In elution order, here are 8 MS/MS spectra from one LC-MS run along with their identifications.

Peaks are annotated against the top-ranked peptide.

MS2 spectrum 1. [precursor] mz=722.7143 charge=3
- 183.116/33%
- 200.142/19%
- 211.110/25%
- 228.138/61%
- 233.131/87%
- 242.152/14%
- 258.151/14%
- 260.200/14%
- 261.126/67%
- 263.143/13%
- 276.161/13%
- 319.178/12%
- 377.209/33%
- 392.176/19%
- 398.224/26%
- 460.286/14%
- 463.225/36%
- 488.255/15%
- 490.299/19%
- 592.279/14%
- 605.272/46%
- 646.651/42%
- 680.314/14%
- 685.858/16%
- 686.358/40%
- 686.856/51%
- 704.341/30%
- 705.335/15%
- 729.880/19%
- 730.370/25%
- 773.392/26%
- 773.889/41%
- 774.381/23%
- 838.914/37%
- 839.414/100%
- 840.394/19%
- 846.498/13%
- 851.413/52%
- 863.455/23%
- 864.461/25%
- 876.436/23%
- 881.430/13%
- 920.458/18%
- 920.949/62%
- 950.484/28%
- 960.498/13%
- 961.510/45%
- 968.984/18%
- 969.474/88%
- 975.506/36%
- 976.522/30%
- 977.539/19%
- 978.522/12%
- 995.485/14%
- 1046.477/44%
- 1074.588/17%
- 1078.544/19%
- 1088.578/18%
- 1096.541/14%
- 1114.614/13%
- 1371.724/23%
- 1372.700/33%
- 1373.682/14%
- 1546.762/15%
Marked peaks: 319.178: y3 +SGR | 605.272: y6 +GND | 704.341: y7 +V | 851.413: y8 +F | 950.484: y9 +V | 1078.544: y10 +Q | 680.314: b6 | 876.436: b8 +PV | 975.506: b9 +V | 488.255: b9^2+
Best match: LEGHNEPVVLQVFVGNDSGR
P(correct): 0.90

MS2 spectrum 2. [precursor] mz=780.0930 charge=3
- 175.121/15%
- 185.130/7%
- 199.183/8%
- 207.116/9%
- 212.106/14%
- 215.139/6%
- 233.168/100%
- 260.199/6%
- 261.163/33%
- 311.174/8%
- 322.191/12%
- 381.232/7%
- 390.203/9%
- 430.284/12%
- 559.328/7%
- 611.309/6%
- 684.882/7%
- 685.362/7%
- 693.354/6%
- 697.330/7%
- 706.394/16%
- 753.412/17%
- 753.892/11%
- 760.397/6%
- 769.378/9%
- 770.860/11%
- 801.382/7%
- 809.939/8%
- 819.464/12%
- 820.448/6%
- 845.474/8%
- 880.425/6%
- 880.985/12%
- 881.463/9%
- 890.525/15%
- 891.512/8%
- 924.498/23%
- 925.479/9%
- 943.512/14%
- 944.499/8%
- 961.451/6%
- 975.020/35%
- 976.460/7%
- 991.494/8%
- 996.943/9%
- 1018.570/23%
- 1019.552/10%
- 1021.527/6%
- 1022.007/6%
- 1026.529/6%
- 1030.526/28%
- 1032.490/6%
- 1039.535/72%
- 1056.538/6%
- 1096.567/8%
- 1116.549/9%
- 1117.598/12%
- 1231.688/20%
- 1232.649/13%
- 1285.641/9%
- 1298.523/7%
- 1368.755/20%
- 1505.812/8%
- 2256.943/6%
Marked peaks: 175.121: y1 +R | 430.284: y4 +GVV | 559.328: y5 +E | 706.394: y6 +F | 819.464: y7 +L | 890.525: y8 +A | 1018.570: y9 +Q | 1231.688: y11 +NV | 1368.755: y12 +H | 684.882: y12^2+ | 1505.812: y13 +H | 753.412: y13^2+ | 809.939: y14^2+ +L | 845.474: y15^2+ +A | 880.985: y16^2+ +A | 924.498: y17^2+ +S | 975.020: y18^2+ +T | 1039.535: y19^2+ +E | 261.163: b2 +FI | 390.203: b3 +E | 611.309: b11^2+ | 760.397: b14^2+ +VQA | 1030.526: y19-H2O^2+ | 881.463: b16-H2O^2+ | 233.168: a2 | 185.130: AL internal | 322.191: ALH internal
Best match: FIETSAALHHNVQALFEGVVR
P(correct): 0.99

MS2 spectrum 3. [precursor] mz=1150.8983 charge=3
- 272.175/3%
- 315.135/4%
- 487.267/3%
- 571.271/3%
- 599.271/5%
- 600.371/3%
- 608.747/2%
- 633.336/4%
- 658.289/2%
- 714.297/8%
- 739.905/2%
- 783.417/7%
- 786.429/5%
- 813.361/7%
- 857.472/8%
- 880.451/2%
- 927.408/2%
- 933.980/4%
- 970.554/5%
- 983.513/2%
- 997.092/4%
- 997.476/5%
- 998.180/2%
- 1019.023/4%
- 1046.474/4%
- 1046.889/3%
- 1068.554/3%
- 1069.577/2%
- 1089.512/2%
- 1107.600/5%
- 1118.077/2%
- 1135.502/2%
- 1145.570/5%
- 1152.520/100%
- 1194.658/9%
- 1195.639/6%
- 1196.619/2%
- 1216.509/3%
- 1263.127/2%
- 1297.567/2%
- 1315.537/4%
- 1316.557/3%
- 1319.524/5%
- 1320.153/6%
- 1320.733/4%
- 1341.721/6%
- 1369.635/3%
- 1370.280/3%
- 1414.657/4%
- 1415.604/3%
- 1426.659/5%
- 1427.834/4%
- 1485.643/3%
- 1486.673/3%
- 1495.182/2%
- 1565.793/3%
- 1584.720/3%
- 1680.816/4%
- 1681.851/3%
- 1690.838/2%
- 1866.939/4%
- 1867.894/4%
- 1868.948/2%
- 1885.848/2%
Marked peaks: 272.175: y2 +PR | 487.267: y4 +NT | 786.429: y6 +WI | 857.472: y7 +A | 970.554: y8 +L | 1107.600: y9 +H | 1194.658: y10 +S | 1341.721: y11 +F | 739.905: y12^2+ +H | 1565.793: y13 +S | 783.417: y13^2+ | 1680.816: y14 +D | 1866.939: y16 +SV | 933.980: y16^2+ | 983.513: y17^2+ +V | 1019.023: y18^2+ +A | 1068.554: y19^2+ +V | 1118.077: y20^2+ +V | 315.135: b3 +ANE | 599.271: b5 +FH | 714.297: b6 +D | 813.361: b7 +V | 927.408: b8 +N | 608.747: b10^2+ +C(+57.02)E | 1315.537: b11 +V | 658.289: b11^2+ | 1485.643: b13 +VA | 1584.720: b14 +V | 1885.848: b17 +SVD | 1297.567: b23^2+ | 1046.474: b19-H2O^2+ | 571.271: a5
Best match: ANEFHDVNC(+57.02)EVVAVSVDSHFSHLAWINTPR
P(correct): 0.99

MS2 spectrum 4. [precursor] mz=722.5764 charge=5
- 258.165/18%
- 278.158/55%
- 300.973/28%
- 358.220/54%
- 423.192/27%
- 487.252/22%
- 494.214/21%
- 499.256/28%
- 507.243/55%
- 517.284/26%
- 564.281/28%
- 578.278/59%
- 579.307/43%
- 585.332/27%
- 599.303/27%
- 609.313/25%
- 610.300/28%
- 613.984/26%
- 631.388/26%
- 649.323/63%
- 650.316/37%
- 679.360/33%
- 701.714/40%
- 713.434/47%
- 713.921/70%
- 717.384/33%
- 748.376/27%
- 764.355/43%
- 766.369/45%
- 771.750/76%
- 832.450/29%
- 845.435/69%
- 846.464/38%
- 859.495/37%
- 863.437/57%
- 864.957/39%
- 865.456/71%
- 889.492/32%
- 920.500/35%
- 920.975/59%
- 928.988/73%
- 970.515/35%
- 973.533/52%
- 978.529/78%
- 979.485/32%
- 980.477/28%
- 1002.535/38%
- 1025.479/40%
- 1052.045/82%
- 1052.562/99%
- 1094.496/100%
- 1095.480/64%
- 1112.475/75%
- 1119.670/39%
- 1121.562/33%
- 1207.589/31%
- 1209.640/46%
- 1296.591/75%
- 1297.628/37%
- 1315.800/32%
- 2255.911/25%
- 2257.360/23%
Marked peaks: 278.158: y2 +MK | 578.278: y6 | 748.376: y8 +VA | 845.435: y9 +P | 973.533: y10 +K | 487.252: y10^2+ | 1209.640: y12 +HV | 864.957: y16^2+ | 928.988: y17^2+ +Q | 978.529: y18^2+ +V | 1052.045: y19^2+ +F | 701.714: y19^3+ | 771.750: y21^3+ +PL | 610.300: b5 | 1112.475: b9 | 1296.591: b11 +IA | 358.220: PLF internal | 865.456: y16^2+ 13C
Best match: SDLFFHDYSIAPLFVQENYIHVKPVAAGGDMK
P(correct): 0.90

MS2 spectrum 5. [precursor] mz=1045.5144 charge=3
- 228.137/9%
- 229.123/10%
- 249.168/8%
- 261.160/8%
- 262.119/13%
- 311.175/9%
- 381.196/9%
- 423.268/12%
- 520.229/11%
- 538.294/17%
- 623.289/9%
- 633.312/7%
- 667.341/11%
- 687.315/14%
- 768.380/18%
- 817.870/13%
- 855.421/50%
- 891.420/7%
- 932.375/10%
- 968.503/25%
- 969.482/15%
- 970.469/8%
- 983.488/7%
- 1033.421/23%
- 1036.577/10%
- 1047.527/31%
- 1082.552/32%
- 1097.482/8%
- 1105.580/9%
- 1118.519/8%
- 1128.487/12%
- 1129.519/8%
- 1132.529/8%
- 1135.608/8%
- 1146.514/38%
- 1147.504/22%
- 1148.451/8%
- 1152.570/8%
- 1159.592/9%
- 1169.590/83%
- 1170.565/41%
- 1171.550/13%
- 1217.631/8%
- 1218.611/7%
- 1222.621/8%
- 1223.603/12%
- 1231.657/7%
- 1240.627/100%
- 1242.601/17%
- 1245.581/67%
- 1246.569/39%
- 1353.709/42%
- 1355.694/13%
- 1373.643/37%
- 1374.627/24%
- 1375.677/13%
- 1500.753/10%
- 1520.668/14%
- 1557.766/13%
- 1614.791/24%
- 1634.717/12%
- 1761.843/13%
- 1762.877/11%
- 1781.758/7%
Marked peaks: 423.268: y3 +YIK | 538.294: y4 +D | 667.341: y5 +E | 768.380: y6 +T | 855.421: y7 +S | 968.503: y8 +L | 1082.552: y9 +N | 1169.590: y10 +S | 1240.627: y11 +A | 1353.709: y12 +L | 1500.753: y13 +F | 1557.766: y14 +G | 1614.791: y15 +G | 1761.843: y16 +F | 1159.592: y21^2+ | 932.375: b7 | 1033.421: b8 +T | 1146.514: b9 +L | 1245.581: b10 +V | 623.289: b10^2+ | 1373.643: b11 +Q | 687.315: b11^2+ | 1520.668: b12 +F | 1634.717: b14 +GG | 817.870: b14^2+ | 891.420: b15^2+ +F | 983.488: b17^2+ +LA | 1152.570: y10-NH3 | 1222.621: y11-H2O | 1223.603: y11-NH3 | 1128.487: b9-H2O | 228.137: VQ internal | 261.160: FL internal
Best match: LYDQC(+57.02)HDTLVQFGGFLASNLSTEDYIK
P(correct): 0.99

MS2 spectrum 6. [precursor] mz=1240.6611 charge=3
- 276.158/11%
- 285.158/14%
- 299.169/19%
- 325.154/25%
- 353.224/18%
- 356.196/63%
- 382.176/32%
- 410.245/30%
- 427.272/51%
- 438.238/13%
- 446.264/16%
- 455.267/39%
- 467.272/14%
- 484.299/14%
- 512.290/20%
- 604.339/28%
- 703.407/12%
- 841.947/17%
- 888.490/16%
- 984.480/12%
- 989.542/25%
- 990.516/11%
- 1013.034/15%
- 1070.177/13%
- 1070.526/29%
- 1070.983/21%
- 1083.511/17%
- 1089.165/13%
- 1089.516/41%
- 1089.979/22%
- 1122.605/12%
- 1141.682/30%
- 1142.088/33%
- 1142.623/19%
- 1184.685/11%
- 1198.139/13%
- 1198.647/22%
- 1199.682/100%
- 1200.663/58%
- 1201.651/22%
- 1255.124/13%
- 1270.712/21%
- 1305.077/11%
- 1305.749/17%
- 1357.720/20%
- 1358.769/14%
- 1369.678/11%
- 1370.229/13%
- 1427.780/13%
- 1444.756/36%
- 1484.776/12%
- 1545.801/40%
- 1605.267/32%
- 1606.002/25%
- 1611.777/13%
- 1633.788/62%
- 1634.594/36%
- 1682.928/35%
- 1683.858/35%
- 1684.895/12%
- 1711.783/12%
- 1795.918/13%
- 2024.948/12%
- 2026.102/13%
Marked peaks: 276.158: y2 +EK | 446.264: y4 +AV | 604.339: y6 +SA | 703.407: y7 +V | 888.490: y9 +GQ | 989.542: y10 +T | 1199.682: y12 +PI | 1270.712: y13 +A | 1357.720: y14 +S | 1444.756: y15 +S | 1545.801: y16 +T | 841.947: y17^2+ +H | 1013.034: y21^2+ | 1198.139: y25^2+ | 299.169: b3 +GLQ | 356.196: b4 +G | 455.267: b5 +V | 512.290: b6 +G | 438.238: b5-NH3 | 427.272: a5 | 285.158: QGV internal | 1198.647: y25^2+ 13C
Best match: GLQGVGPGSNDETLLSAVASALHTSSAPITGQVSAAVEK
P(correct): 0.90

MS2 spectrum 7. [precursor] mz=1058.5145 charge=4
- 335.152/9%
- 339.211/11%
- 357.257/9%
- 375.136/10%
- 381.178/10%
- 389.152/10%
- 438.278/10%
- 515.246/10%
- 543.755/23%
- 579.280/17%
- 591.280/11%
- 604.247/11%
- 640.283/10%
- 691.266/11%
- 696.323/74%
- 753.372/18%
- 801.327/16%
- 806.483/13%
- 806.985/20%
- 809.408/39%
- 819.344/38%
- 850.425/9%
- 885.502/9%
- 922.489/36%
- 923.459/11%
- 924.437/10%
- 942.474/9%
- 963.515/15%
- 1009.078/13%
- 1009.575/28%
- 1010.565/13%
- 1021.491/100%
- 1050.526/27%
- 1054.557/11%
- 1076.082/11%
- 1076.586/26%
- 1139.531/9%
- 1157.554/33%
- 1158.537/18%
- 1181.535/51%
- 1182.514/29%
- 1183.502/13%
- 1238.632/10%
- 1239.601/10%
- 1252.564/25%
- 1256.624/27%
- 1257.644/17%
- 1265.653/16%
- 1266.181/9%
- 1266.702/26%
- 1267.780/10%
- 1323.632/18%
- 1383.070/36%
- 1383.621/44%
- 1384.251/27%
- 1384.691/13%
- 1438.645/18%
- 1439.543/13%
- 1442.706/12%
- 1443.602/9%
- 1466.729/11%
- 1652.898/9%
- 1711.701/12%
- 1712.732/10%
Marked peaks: 335.152: y2 +C(+57.02)R | 696.323: y5 +PTY | 809.408: y6 +L | 924.437: y7 +D | 1021.491: y8 +P | 1181.535: y9 +C(+57.02) | 1252.564: y10 +A | 1438.645: y12 +DA | 375.136: b3 +C(+57.02)DV | 604.247: b5 +TQ | 691.266: b6 +S | 819.344: b7 +Q | 1157.554: b11 | 1256.624: b12 +V | 1466.729: b14 +PL | 801.327: b7-H2O | 1139.531: b11-H2O | 1239.601: b12-NH3 | 389.152: C(+57.02)LD internal | 438.278: PLGAV internal | 640.283: PPADC(+57.02)V internal
Best match: C(+57.02)DVTQSQPLGAVPLPPADC(+57.02)VLSTLC(+57.02)LDAAC(+57.02)PDLPTYC(+57.02)R
P(correct): 0.90

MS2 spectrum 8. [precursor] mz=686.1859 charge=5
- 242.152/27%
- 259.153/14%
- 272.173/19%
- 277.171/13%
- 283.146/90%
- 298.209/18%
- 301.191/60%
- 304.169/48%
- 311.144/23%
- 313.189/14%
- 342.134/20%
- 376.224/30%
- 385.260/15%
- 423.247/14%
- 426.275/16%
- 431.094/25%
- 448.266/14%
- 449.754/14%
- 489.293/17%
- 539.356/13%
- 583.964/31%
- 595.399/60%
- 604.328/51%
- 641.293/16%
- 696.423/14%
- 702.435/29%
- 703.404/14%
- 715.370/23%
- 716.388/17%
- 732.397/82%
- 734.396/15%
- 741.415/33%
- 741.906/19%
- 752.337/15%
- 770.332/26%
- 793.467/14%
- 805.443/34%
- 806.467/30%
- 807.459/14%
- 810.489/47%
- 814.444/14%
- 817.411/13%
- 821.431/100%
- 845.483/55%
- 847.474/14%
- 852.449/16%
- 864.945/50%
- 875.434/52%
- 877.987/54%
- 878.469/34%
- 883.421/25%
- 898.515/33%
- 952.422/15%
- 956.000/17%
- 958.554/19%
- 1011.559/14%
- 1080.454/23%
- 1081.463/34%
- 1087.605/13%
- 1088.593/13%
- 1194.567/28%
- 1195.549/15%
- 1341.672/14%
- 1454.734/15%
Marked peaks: 272.173: y2 +PR | 385.260: y3 +L | 595.399: y5 +PI | 810.489: y7 +NT | 242.152: b2 +LQ | 313.189: b3 +A | 426.275: b4 +L | 539.356: b5 +I | 793.467: y7-NH3
Best match: LQALIYPVLQALDFNTPSYQQNVNTPILPR
P(correct): 0.90

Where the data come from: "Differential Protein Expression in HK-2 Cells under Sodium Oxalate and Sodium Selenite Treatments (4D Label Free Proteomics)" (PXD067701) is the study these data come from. Sample species: Homo sapiens. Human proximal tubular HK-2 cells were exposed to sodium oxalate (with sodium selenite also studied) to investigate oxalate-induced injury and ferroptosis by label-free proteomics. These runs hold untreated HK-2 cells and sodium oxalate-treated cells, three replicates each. Experimental condition: strain: HK-2; material: cells; treatment: sodium oxalate. Digestion was done with trypsin. Peptides were fragmented with HCD and the spectra were recorded on Q Exactive.